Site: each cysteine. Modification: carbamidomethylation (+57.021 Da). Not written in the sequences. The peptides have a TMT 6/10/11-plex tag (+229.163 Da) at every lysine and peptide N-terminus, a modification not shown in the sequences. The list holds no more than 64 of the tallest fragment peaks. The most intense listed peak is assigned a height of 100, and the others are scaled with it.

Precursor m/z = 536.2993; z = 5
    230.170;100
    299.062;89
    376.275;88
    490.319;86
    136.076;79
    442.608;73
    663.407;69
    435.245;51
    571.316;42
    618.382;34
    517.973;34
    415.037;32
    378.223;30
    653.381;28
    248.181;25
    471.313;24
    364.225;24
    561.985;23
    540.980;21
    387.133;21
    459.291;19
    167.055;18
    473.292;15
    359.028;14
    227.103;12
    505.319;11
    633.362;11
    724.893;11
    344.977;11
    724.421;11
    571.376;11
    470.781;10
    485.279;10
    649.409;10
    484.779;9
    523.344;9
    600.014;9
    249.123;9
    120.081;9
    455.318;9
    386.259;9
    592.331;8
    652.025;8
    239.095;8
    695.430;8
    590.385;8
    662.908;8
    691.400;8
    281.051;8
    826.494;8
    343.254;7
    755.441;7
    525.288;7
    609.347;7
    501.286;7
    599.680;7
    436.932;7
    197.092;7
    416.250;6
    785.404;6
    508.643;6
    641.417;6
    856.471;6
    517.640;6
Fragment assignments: imm. F 120.081, imm. Y 136.076, PE internal 227.103, intact tag 230.170, b1 343.254, y1 376.275, b4(2+) 378.223, PEC internal 387.133, b5(2+) 435.245, b7(3+) 442.608, KP internal 455.318, b2 471.313, y2-17 473.292, b6(2+) 484.779, b6(2+) iso1 485.279, y2 490.319, b9(3+) 517.973, b10(3+) 571.316, NVK internal 571.376, a3 590.385, b3 618.382, b12(3+) 652.025, y3 653.381, b7(2+) 663.407, y4 724.421, b4 755.441, b10(2+) 856.471
Rank 1: LQFHNVKPECLEAYNK (high, 99%)
Mods: only the fixed ones
Formula: C113[13C]12H196N27[15N]3O32S
Theoretical neutral mass: 2676.4666 Da
Precursor error: -2.4 ppm
Intensity explained: 64%
Bonds covered: 13 of 15
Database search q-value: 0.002
From protein: Protein NipSnap homolog 2 (NIPSNAP2, O75323)
Protein's organism: Homo sapiens
Precursor neutral mass: 2676.460 Da

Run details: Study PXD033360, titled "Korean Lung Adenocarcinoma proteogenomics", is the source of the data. The sample was sourced from Homo sapiens. Conditions of this sample: material: lung tissue; clinical group: never-smoker lung adenocarcinoma without EGFR or ALK alteration; extract: tryptic peptides, high-pH reversed-phase fraction, global proteome; fraction: 15. The peptides result from digestion with trypsin. Which instrument and fragmentation? Q Exactive and HCD.